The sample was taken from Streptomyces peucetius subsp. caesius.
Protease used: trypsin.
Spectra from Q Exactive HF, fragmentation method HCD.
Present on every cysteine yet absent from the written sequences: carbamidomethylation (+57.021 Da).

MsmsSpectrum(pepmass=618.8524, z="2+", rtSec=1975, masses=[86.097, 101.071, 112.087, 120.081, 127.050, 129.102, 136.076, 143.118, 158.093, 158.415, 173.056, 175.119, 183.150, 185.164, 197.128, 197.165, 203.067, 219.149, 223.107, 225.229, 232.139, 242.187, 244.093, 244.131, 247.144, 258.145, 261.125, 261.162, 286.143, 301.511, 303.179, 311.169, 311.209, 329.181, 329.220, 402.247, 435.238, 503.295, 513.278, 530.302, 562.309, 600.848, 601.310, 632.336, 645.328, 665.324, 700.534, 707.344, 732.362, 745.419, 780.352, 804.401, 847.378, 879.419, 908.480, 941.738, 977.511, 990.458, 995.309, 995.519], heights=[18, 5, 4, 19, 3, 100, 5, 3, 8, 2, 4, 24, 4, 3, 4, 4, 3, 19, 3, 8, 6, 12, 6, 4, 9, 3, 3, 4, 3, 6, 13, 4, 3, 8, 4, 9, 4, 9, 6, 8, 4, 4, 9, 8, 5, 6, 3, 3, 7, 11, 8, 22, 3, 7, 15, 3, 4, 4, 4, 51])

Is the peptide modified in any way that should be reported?
The answer is no.

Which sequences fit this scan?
{"LKSYLESQLR": "firm, 99%"}

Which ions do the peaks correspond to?
y1 175.119, y4 503.295, y5 632.336, y6 745.419, y7 908.480, y8 995.519, y9++ 562.309, b2 242.187, b3 329.220, y1-NH3 158.093, y8-H2O 977.511, b3-H2O 311.209, int SQL-H2O 311.169, int SQL 329.181, imm(L/I) 86.097, imm(Q) 101.071, imm(R-NH3) 112.087, imm(Y) 136.076
Looks chimeric with: KVVITKDETTIVDGAGDSDQVAGR, 4+, precursor 619.33. Ions: y2 232.139, y3 303.179, y4 402.247, y5 530.302, y6 645.328, y7 732.362